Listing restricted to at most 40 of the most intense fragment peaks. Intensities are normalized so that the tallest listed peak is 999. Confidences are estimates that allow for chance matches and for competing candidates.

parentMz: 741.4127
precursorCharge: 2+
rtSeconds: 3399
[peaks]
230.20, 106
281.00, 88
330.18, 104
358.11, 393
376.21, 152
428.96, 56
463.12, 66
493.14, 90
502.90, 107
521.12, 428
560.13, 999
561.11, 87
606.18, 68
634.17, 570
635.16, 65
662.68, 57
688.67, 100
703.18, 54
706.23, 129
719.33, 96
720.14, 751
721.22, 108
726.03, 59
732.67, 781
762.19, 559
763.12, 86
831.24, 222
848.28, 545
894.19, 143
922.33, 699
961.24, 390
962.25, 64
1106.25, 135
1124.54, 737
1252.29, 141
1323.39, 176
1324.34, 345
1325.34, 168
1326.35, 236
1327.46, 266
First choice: [TMT6plex]-QYLQC[Carbamidomethyl]PSK[TMT6plex]
Confidence in the match: secure
Also possible: none found
Monoisotopic mass: 1480.8114 Da | Error: -0.4 ppm | Matched intensity: 78% | From protein: SHC-transforming protein 3 (Shc3, Q61120) | Taxon: Mus musculus | Residues the ladder does not order: none
Interpreted peaks: a1 (330.18) | b1 (358.11) | y1 (376.21) | y2 (463.12) | a2 (493.14) | b2 (521.12) | y3 (560.13) | y3 iso1 (561.11) | a3 (606.18) | b3 (634.17) | b3 iso1 (635.16) | y4-NH3 (703.18) | y4 (720.14) | y4 iso1 (721.22) | precursor-H2O++ (732.67) | b4 (762.19) | b4 iso1 (763.12) | y5-NH3 (831.24) | y5 (848.28) | b5 (922.33) | y6 (961.24) | y6 iso1 (962.25) | b7 (1106.25) | y7 (1124.54)

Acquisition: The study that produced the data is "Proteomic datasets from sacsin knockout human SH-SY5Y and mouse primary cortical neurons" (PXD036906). Taxonomy: Mus musculus. The enzyme used for digestion was trypsin. Method used for fragmentation: CID. Fragment m/z values are accurate only to about 0.5.